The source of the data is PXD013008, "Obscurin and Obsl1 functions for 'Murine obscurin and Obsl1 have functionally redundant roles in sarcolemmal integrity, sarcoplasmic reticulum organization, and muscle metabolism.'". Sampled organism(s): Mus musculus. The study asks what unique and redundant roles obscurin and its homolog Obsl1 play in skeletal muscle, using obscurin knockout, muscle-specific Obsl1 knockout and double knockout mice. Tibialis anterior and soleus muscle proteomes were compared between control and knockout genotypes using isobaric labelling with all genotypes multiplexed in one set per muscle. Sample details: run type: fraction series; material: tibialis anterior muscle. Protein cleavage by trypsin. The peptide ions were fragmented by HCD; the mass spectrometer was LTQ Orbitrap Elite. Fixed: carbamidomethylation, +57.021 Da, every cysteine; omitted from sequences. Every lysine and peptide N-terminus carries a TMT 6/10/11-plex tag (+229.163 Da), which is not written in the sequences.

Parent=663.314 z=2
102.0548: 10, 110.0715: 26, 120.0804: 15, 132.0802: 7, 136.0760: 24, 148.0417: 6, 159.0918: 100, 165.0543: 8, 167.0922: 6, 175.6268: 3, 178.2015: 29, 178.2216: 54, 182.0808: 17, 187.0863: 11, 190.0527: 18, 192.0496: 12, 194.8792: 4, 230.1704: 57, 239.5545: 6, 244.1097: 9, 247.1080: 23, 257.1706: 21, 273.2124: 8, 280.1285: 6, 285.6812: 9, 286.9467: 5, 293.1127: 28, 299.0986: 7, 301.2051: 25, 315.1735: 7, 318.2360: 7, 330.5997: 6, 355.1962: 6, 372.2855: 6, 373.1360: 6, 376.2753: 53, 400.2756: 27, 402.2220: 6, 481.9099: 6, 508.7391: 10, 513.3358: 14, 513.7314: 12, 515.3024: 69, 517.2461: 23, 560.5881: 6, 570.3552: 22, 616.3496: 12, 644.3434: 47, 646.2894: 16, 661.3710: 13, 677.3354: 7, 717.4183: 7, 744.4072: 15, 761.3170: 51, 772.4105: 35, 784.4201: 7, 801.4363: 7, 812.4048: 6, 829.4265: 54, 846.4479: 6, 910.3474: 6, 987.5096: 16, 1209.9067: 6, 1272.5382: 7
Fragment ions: 182.0808 (y1 +Y), 301.2051 (b1 +A), 400.2756 (b2 +V), 515.3024 (b3 +D), 644.3434 (b4 +E), 772.4105 (b5 +Q), 829.4265 (b6 +G), 293.1127 (y2-H2O), 812.4048 (b6-NH3), 273.2124 (a1), 372.2855 (a2), 616.3496 (a4), 744.4072 (a5), 373.1360 (internal-DEQ), 102.0548 (imm E), 136.0760 (imm Y), 159.0918 (imm W), 230.1704 (tag ion)
Interpretation: AVDEQGWEY - 0.99
Modified residues: only the fixed ones; Bond coverage: 7 of 8